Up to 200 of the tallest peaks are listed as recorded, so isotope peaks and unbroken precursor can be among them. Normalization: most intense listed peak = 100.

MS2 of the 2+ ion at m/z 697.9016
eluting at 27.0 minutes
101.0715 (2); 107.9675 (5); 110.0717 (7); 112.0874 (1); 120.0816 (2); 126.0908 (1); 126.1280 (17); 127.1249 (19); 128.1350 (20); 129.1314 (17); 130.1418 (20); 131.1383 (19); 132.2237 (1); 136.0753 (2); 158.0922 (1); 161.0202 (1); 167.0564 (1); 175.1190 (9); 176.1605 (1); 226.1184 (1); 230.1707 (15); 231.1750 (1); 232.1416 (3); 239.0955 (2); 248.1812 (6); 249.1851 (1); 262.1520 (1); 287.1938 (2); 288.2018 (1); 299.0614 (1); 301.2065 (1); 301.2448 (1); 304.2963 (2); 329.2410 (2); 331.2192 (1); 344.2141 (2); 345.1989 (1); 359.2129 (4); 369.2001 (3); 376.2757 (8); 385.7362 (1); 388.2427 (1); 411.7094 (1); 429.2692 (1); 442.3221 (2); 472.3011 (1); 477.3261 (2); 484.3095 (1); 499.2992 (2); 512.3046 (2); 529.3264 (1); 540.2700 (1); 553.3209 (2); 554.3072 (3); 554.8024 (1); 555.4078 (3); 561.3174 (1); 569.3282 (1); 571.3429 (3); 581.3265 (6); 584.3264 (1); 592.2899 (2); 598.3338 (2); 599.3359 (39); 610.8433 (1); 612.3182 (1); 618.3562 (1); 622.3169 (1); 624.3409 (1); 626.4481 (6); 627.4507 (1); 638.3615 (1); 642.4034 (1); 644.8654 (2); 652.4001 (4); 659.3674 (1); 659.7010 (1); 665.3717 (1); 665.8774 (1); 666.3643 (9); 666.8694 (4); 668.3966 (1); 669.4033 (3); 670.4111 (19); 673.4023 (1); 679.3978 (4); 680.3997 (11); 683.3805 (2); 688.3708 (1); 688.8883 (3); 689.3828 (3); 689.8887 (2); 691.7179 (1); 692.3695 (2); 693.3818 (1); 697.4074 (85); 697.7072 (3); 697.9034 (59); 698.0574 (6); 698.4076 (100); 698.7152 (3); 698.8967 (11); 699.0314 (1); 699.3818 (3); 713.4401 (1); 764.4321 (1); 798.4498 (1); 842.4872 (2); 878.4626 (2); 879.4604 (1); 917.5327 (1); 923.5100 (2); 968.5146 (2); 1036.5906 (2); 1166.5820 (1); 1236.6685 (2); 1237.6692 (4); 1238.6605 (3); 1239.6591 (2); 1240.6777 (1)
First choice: (+229.16)-ELGLAEHQLR, 0.99
Formula: C58[13C]4H104N17[15N]O18
Calculated monoisotopic mass: 1393.7881 Da
Error: +0.4 ppm
Explained intensity: 49%
Protein: Integrator complex subunit 11 (Ints11, Q3MHC2)
Residues: 501-510
Labelled peaks: 101.07 -> Imm-Q; 110.07 -> Imm-H; 112.09 -> Imm-R-NH3; 126.13 -> reporter; 127.12 -> reporter; 128.14 -> reporter; 129.13 -> reporter; 130.14 -> reporter; 131.14 -> reporter; 158.09 -> y_1-NH3; 175.12 -> y_1; 230.17 -> tag ion; 231.18 -> tag ion isotope; 288.20 -> y_2; 331.22 -> a_1; 359.21 -> b_1; 472.30 -> b_2; 529.33 -> b_3; 553.32 -> y_4; 554.31 -> b_8++; 610.84 -> b_9++; 642.40 -> b_4; 688.89 -> p-H2O++; 697.90 -> p++; 698.41 -> p++ isotope; 713.44 -> b_5; 842.49 -> b_6; 923.51 -> y_8; 1036.59 -> y_9

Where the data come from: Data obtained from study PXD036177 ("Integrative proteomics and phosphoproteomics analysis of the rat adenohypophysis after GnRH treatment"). The sample analysed here came from Rattus norvegicus. The sample: material: adenohypophysis; multiplexed conditions: negative control and GnRH (gonadorelin) treated. Enzyme used for proteolysis: trypsin. The peptide ions were fragmented by HCD; the mass spectrometer was Q Exactive HF.